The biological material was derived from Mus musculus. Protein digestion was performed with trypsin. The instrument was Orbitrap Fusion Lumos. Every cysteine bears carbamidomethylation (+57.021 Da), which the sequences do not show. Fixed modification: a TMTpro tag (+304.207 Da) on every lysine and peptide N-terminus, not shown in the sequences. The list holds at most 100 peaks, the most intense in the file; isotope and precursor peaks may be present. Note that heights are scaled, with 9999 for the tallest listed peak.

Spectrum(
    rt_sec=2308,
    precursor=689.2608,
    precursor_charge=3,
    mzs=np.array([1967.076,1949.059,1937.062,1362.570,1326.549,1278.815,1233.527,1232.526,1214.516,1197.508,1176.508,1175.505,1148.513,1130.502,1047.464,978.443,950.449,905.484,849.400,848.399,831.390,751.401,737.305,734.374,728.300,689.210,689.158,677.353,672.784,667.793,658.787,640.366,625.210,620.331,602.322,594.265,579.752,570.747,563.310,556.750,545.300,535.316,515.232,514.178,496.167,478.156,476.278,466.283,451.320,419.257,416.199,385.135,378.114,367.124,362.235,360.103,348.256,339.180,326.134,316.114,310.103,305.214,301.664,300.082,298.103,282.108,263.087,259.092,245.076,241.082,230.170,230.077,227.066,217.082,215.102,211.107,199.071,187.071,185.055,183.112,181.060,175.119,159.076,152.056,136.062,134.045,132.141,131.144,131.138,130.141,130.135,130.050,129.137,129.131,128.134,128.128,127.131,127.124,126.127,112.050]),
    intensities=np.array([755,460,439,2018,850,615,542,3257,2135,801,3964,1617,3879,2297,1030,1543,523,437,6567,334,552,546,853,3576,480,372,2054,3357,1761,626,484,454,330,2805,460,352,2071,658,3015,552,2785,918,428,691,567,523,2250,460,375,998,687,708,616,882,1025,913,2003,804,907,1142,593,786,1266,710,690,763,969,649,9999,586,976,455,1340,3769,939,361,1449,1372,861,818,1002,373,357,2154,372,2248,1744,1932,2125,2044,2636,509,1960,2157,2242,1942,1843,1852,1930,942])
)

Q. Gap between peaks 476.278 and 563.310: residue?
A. It works out to 87.032, which fits serine (S) (residue mass 87.032).

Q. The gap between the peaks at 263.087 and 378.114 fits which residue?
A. Gap: 115.027 | Match: aspartate (D) | Residue mass: 115.027

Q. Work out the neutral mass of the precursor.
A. 2064.761 Da, from (m/z − 1.00728) × 3.

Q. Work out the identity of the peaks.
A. y2 = 263.087 | y3 = 378.114 | b1 = 362.235 | b2 = 419.257 | b3 = 476.278 | b4 = 563.310 | b5 = 620.331 | b6 = 677.353 | b7 = 734.374 | b8 = 849.400 | b9 = 978.443 | y2-H2O = 245.076 | y3-H2O = 360.103 | b4-H2O = 545.300 | b5-H2O = 602.322 | b8-H2O = 831.390 | b10-H3PO4 = 1047.464 | b11-H3PO4 = 1176.508 | b13-H3PO4 = 1362.570 | a4 = 535.316 | a9 = 950.449 | internal-EG-CO = 159.076 | internal-EG = 187.071 | internal-VD = 215.102 | internal-GGD = 230.077 | internal-EE-H2O = 241.082 | internal-EE = 259.092 | internal-EGE-H2O = 298.103 | internal-EGE = 316.114 | intact tag = 305.214 | tag reporter = 126.127 | tag reporter = 127.124 | tag reporter = 127.131 | tag reporter = 128.128 | tag reporter = 128.134 | tag reporter = 129.131 | tag reporter = 129.137 | tag reporter = 130.135 | tag reporter = 130.141 | tag reporter = 131.138 | tag reporter = 131.144 | tag reporter = 132.141

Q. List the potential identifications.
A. GGGSGGGDES(ph)EGEEVDED (prob. 99%)

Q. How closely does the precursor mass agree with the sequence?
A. The theoretical m/z is 689.2608, which gives an error of 0.0 ppm.